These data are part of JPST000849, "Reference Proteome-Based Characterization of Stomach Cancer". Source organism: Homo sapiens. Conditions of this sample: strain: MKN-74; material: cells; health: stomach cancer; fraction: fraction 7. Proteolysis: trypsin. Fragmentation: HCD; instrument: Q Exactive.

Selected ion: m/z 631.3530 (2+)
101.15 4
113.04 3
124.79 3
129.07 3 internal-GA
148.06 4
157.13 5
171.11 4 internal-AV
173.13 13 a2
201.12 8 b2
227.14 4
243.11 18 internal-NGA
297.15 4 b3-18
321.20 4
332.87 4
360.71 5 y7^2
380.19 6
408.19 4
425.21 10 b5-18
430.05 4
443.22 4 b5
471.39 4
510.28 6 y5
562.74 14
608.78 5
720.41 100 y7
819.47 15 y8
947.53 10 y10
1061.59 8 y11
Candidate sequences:
* SLNGAVPLGSNAR[+6.0201] | 0.90
Formula: C46[13C]6H90N18O18 | Precursor mass error: +2.6 ppm | Protein: Activity-dependent neuroprotector homeobox protein (ADNP, Q9H2P0) | Position in protein: 204-216 | Neutral mass: 1260.691 Da